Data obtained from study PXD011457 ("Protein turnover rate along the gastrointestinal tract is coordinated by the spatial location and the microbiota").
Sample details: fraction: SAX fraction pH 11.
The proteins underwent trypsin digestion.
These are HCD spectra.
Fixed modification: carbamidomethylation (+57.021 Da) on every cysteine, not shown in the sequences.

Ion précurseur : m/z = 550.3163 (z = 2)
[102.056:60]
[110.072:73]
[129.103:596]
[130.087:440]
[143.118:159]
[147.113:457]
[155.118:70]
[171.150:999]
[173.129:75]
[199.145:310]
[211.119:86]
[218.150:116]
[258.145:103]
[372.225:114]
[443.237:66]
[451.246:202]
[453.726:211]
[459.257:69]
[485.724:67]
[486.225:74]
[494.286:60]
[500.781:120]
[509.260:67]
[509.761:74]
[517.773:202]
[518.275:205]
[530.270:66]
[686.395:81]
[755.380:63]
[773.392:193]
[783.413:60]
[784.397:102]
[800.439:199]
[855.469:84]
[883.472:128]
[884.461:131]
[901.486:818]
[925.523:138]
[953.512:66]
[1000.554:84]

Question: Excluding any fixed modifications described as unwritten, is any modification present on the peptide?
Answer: No, none.

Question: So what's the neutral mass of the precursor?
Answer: (m/z − 1.00728) × 2 = 1098.618 Da.

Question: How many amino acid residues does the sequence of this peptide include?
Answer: Number of residues: 11.

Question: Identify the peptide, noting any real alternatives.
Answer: VVTNARSPGAK, probability 99%

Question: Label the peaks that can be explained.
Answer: y1-H2O at 129.103, y1-NH3 at 130.087, y1 at 147.113, a2 at 171.150, b2 at 199.145, y2 at 218.150, y3-NH3 at 258.145, y4 at 372.225, int TNAR at 443.237, y9^2 at 451.246, y5 at 459.257, y10^2 at 500.781, y7 at 686.395, y8-NH3 at 783.413, y8 at 800.439, y9-H2O at 883.472, y9-NH3 at 884.461, y9 at 901.486, a10 at 925.523, b10 at 953.512, y10 at 1000.554